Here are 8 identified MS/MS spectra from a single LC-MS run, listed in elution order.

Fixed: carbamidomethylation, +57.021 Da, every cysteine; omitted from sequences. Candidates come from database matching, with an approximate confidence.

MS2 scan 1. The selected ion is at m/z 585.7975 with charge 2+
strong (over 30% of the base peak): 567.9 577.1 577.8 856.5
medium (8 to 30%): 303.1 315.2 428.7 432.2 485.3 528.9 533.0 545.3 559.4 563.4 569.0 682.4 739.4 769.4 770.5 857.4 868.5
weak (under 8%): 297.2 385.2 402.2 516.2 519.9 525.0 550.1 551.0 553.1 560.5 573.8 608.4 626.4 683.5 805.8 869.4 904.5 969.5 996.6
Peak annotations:
prec-H2O++	577.1
y7+	856.5
y6+	769.4
y8++	485.3
b8+	868.5
y2+	303.1
y7+ iso1	857.4
y5+	682.4
y9++	528.9
y4+	545.3
y7++	428.7
b3+	315.2
y3+	432.2
b7+	739.4
y6+ iso1	770.5
y5+ iso1	683.5
y8+	969.5
b3-H2O+	297.2
y9-H2O++	519.9
b6+	626.4
b8+ iso1	869.4
b4-NH3+	385.2
b6-H2O+	608.4
b9+	996.6
b4+	402.2
Peptide: NSLSSHLEQR, almost certain

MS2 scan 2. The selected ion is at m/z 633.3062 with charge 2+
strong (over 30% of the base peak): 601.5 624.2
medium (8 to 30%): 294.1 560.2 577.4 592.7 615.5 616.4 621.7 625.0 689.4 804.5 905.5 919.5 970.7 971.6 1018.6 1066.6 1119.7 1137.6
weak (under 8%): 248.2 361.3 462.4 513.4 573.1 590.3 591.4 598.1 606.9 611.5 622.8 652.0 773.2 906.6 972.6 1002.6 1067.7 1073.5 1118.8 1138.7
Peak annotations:
prec-H2O++	624.2
y7+	689.4
y8+	804.5
b9+	905.5
y11+	1137.6
y9+	919.5
b5+	577.4
b11+	1119.7
b5-NH3+	560.2
b10+	1018.6
y10+	1066.6
y3+	361.3
b9+ iso1	906.6
y2+	248.2
y11+ iso1	1138.7
y10+ iso1	1067.7
y6+	590.3
b4+	462.4
Peptide: KAM[+15.9949]DDVGGDITK, almost certain

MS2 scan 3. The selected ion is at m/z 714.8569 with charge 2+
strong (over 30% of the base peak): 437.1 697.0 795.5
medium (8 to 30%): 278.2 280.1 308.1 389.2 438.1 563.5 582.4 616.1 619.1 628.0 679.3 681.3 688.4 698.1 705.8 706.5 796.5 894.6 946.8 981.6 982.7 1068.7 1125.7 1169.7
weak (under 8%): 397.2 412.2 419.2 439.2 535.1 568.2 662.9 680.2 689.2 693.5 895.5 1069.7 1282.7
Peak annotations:
y7+	795.5
y12++	628.0
y7+ iso1	796.5
y5+	582.4
prec-H2O++	705.8
y9+	981.6
y8+	894.6
y11++	563.5
y11+	1125.7
y12-H2O++	619.1
y10+	1068.7
y9+ iso1	982.7
b12+	1169.7
b13+	1282.7
y3+	397.2
y8+ iso1	895.5
y10+ iso1	1069.7
Peptide: SSEGSSVNVNAHLK, almost certain

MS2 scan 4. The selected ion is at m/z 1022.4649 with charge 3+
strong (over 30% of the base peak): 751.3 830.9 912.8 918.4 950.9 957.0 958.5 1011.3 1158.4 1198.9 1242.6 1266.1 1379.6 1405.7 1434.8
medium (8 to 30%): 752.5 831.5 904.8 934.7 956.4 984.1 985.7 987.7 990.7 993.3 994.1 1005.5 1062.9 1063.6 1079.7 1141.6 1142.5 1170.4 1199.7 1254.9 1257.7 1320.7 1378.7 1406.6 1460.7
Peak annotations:
y21++ or y10+	1198.9
y15++	912.8
b21++	1158.4
y24+++	918.4
y14++	830.9
y6+	751.3
b12+	1242.6
b13+	1405.7
b23++	1266.1
b13+ iso1	1406.6
b25++	1378.7
y17++	1062.9
y9+ or y19++	1141.6
y6+ iso1	752.5
y20++	1170.4
b17++	934.7
b11+	1079.7
Peptide: VVDNNQGGGTHYYPNNHGKFDSQPEYK, highly likely

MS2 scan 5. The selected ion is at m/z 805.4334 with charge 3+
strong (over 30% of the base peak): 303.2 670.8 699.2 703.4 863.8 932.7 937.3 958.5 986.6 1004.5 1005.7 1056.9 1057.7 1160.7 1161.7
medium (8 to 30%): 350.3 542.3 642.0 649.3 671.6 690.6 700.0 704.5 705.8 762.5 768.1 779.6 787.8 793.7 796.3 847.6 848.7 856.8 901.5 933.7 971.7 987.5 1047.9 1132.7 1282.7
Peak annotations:
b20++	1056.9
y17++	937.3
b9+	1004.5
y2+	303.2
y9+	958.5
y6+	703.4
y16++	863.8
y18+++	670.8
b9-H2O+	986.6
y12++	642.0
b16++	856.8
y14++ or a7+	762.5
y13++	705.8
y12+	1282.7
b10+	1132.7
y8+	901.5
b9-H2O+ iso1	987.5
b16-H2O++	847.6
y21+++	768.1
y6+ iso1	704.5
b20-H2O++	1047.9
b5+	542.3
Peptide: IGAYHFTTIKPNLGVVSTPDQR, highly likely

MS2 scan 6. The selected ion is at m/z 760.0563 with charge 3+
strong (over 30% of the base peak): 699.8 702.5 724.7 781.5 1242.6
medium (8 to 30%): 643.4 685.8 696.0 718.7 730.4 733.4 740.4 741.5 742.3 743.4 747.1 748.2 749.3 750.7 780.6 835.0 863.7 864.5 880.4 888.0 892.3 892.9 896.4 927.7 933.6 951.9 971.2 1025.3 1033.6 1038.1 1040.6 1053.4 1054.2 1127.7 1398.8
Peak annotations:
b12++	699.8
y8+	781.5
b11++ or b6-H2O+	643.4
b19++	1038.1
y19++	1033.6
y9+	880.4
y18++	951.9
b12+	1398.8
Peptide: VLYITAHPFNELVSNSM[+15.9949]AAGK, highly likely

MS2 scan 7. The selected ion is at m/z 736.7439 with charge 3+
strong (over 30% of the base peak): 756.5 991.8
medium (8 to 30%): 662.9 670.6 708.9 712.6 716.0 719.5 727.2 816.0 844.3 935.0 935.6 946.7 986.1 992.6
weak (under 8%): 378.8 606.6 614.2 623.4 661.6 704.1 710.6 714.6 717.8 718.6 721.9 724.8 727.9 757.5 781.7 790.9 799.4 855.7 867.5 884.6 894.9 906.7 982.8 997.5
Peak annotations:
y17++	991.8
y7+	756.5
b12++	727.2
y16++	935.0
b11++	662.9
y8-NH3+	867.5
b10++	606.6
y15++	906.7
y7++	378.8
y9+	997.5
Peptide: IILGNTYHLWLQPGNDIIK, highly likely

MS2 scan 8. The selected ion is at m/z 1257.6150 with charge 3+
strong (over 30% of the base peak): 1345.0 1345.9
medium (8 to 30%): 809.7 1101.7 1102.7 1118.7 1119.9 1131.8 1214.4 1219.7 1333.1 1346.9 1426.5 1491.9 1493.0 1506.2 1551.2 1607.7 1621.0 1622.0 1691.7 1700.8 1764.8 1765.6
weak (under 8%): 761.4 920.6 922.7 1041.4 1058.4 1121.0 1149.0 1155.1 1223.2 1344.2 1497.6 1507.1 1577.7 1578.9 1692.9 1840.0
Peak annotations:
y12+	1345.0
y12+ iso1	1345.9
y13+	1491.9
b32++	1764.8
y10+	1118.7
y13+ iso1	1493.0
y26++	1506.2
y10-NH3+	1101.7
y33+++	1219.7
y23++	1333.1
y7+	809.7
y10+ iso1	1119.9
y10-NH3+ iso1	1102.7
b21-H2O++	1131.8
b22++	1214.4
y14+	1621.0
y14+ iso1	1622.0
b15+	1577.7
y18++	1041.4
b8+	761.4
y8+	922.7
Peptide: DTGTGDTLCGEKNDIILESMEFPEPVIHLSVEPK, highly likely

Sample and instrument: The specimen is from Staphylococcus aureus subsp. aureus str. Newman. The sample: strain: Newman; material: cells; medium: chemically defined medium without methionine; treatment: methionine addition after methionine deprivation; dose: 10 mM methionine; time: 60 min after methionine addition; method: Orbitrap Elite, label-free. Protease used: trypsin. MS/MS fragmentation: CID. Fragment tolerance: 0.5 m/z.